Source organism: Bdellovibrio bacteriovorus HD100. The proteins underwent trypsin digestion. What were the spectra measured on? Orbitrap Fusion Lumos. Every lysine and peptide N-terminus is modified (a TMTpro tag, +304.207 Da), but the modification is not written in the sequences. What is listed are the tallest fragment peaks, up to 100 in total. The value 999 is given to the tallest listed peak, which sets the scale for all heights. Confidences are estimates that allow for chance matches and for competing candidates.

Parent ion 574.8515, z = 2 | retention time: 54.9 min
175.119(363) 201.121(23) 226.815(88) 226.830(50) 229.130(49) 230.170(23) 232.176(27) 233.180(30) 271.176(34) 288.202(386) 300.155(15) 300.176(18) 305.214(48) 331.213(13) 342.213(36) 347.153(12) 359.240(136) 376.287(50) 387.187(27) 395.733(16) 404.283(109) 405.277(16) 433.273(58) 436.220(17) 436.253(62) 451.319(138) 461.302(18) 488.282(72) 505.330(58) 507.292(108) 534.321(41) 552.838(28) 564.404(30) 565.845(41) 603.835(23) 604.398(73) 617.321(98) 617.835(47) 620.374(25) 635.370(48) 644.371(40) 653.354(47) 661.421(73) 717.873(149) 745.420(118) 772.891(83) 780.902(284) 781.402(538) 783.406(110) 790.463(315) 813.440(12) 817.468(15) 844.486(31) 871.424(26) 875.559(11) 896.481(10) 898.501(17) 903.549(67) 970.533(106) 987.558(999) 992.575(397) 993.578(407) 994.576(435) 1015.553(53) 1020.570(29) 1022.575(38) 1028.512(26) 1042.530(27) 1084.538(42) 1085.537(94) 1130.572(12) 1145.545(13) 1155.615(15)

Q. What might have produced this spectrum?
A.
1. VTVGELAR, 0.99

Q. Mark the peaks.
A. 175.119 is y1, 359.240 is y3, 488.282 is y4, 644.371 is y6, 745.420 is y7, 404.283 is b1, 505.330 is b2, 604.398 is b3, 661.421 is b4, 790.463 is b5, 903.549 is b6, 229.130 is y2-NH3, 342.213 is y3-NH3, 376.287 is a1, 565.845 is precursor-H2O^2, 300.155 is int. GEL, 387.187 is int. TVGE, 305.214 is whole tag

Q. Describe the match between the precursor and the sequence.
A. The calculated m/z equals 574.8516; accordingly, the error equals -0.1 ppm.

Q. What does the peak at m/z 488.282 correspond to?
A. The ion y4 gives the peak at m/z 488.282; it corresponds to the last 4 residues (ELAR), charge 1+.

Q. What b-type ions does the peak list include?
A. b1, b2, b3, b4, b5 and b6.